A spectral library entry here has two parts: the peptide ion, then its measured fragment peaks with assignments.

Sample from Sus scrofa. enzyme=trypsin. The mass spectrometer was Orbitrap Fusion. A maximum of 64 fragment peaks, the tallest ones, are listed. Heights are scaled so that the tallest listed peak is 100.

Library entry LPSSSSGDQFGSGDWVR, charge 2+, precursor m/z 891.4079
148.982|14, 148.995|13, 158.305|3, 173.431|4, 173.442|3,
173.451|5, 173.473|100, 173.524|4, 173.538|3, 175.119|7 <y1+>,
207.885|3, 222.486|3, 288.203|5, 347.038|4, 402.702|4,
460.264|3 <y3+>, 647.820|4, 718.374|8, 776.366|10 <y7+>, 818.856|4,
834.869|16 <y16++>, 838.831|4, 847.326|7, 860.336|8, 869.338|10,
869.858|5, 873.390|7, 882.386|11 <prec-H2O++>, 1016.469|5, 1033.514|6,
1051.490|5 <y9+>, 1196.565|7, 1293.632|23, 1310.577|9 <y12+>, 1311.557|5,
1484.615|5 <y14+>, 1571.651|5 <y15+>
Conf.: near certain

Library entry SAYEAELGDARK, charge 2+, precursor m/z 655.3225
120.081|15, 129.102|19 <y1-H2O+>, 130.087|12 <y1-NH3+>, 136.076|22 <immonium Y>, 139.086|8,
147.113|25 <y1+>, 167.208|8, 171.077|12, 171.368|9, 173.460|26,
173.498|100, 176.923|8, 197.129|9, 199.072|20, 214.155|12,
217.065|22, 246.183|9, 247.112|13, 258.108|13, 263.071|83,
293.114|12, 308.759|8, 317.220|25, 322.142|12 <b3+>, 350.105|26,
353.183|14, 374.248|12 <y3+>, 446.265|30, 480.144|14, 480.223|12,
546.303|20 <y5+>, 576.299|13 <y10++>, 576.789|11, 580.324|42, 593.245|14,
623.303|27, 637.298|11, 637.799|15, 645.830|47, 646.324|54 <prec-H2O++>,
657.332|18, 659.387|20 <y6+>, 674.372|20, 679.314|14, 681.371|20,
788.425|59 <y7+>, 859.464|72 <y8+>, 939.464|15, 940.449|11, 960.500|62,
961.517|23, 988.515|17 <y9+>, 1047.542|56, 1048.529|23, 1067.510|15,
1068.496|14, 1162.574|21, 1163.556|12 <b11+>
Conf.: near certain

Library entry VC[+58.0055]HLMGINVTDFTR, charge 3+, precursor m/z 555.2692
143.117|4, 159.092|7, 159.113|4, 171.149|14, 175.118|7 <y1+>,
186.123|9 <int NV-CO>, 187.108|7, 199.143|3, 199.180|3, 201.123|3 <int VT>,
214.118|3 <int NV>, 215.139|3, 229.154|12, 251.150|2 <int HL>, 259.139|3 <y2-NH3+>,
276.166|4 <y2+>, 376.151|3, 392.696|10, 398.150|10 <b3+>, 406.205|2 <y3-NH3+>,
423.235|28 <y3+>, 463.715|6 <b8++>, 481.921|4, 482.258|6, 483.241|4 <a4+>,
490.737|4, 511.234|11 <b4+>, 513.251|4 <b9++>, 519.950|5, 538.263|53 <y4+>,
552.310|4, 583.305|14, 622.294|3, 625.305|8, 639.311|100 <y5+>,
639.847|5, 642.277|8 <b5+>, 653.853|4, 666.335|3, 671.307|4,
675.310|3, 699.296|27 <b6+>, 713.314|6, 720.358|3, 722.890|2,
732.900|5, 738.379|21 <y6+>, 748.366|3, 756.336|3, 784.386|6 <a7+>,
785.377|3, 812.380|23 <b7+>, 813.373|11, 827.378|4, 835.400|5 <y7-NH3+>,
852.422|16 <y7+>, 863.384|3, 884.396|3, 885.395|4, 898.431|2 <a8+>,
926.423|35 <b8+>, 974.476|2, 1025.491|5 <b9+>, 1165.602|10
Conf.: near certain